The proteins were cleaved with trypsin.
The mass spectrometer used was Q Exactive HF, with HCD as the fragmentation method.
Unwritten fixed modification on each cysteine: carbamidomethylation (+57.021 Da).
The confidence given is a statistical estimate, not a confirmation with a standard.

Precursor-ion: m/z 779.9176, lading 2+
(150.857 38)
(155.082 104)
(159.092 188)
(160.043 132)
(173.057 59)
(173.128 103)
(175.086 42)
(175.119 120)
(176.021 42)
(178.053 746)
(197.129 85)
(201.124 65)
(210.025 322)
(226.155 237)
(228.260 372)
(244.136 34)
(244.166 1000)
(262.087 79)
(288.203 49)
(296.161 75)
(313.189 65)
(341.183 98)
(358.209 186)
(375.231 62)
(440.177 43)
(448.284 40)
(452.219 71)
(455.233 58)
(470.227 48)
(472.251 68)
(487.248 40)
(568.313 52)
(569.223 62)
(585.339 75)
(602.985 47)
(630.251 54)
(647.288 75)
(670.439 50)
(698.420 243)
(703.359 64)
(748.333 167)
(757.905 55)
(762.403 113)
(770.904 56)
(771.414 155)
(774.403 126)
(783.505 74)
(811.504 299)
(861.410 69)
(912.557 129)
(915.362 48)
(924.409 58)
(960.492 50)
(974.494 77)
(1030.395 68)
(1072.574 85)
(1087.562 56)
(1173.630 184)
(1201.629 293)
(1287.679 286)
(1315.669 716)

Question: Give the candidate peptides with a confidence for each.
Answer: SIRDIIITCENPK
Estimated confidence: 0.99
Next best: none close

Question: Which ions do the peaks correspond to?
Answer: 173.128 is a_2, 201.124 is b_2, 226.155 is y_2-18, 244.166 is y_2, 262.087 is int(TC), 341.183 is y_3-17, 358.209 is y_3, 455.233 is b_4-17, 470.227 is y_4-17, 472.251 is b_4, 487.248 is y_4, 568.313 is b_5-17, 585.339 is b_5, 630.251 is y_5-17, 647.288 is y_5, 698.420 is b_6, 748.333 is y_6, 770.904 is prec-18^2, 771.414 is prec-17^2, 783.505 is a_7, 811.504 is b_7, 861.410 is y_7, 912.557 is b_8, 974.494 is y_8, 1072.574 is b_9, 1087.562 is y_9, 1173.630 is a_10, 1201.629 is b_10, 1287.679 is a_11, 1315.669 is b_11

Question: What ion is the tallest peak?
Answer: For m/z 244.166, the assignment is y_2: the last 2 residues (PK), charge 1+.

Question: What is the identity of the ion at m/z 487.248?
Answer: m/z 487.248 is due to y_4, that is, the last 4 residues (ENPK), charge 1+.

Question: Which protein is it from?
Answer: Ferritin (LOC112462125, A0A6J1QSC4, Temnothorax curvispinosus), residues 149 to 161; number of other genes with the same peptide: 1.

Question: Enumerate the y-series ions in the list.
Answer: y2, y3, y4, y5, y6, y7, y8 and y9.